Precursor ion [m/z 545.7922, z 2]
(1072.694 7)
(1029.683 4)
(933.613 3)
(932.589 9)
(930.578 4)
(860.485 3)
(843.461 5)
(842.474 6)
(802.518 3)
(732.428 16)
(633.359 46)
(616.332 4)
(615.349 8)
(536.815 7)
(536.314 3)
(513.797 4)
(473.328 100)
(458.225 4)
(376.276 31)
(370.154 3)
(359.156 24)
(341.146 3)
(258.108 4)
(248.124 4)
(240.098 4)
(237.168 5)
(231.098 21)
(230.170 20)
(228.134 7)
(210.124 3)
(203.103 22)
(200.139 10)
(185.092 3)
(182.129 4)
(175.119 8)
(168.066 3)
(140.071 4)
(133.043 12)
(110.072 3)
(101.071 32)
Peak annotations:
ion	m/z
immonium Q	101.071
immonium C(cam)	133.043
QV-CO internal	200.139
a2	203.103
QV internal	228.134
whole tag	230.170
b2	231.098
EQ-H2O internal	240.098
EQ internal	258.108
b3-H2O	341.146
b3	359.156
y1	376.276
b4	458.225
y2	473.328
y3-H2O	615.349
y3-NH3	616.332
y3	633.359
y4	732.428
y5-NH3	843.461
y5	860.485
Putative peptide: TEQVC[Carbamidomethyl]PK[TMT6plex]
ID confidence: very high
Mods: carbamidomethylation on C5 and a TMT 6/10/11-plex tag on K7; Chemical formula: C43[13C]4H80N11[15N]O15S; Calculated monoisotopic mass: 1089.5691 Da; Mass error: +0.7 ppm; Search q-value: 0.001; Protein match: Chaperone protein DnaJ (dnaJ, P45555); Position in protein: 188-194; Organism: Staphylococcus aureus

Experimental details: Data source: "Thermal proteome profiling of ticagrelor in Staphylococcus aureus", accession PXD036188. This one is from Staphylococcus aureus. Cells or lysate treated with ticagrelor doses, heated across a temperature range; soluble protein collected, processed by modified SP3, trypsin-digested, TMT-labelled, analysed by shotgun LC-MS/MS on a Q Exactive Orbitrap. Experimental condition: tmt mix: ticagrelor doses and temperatures (2D thermal proteome profiling). Digestion was done with trypsin. Instrument = Q Exactive.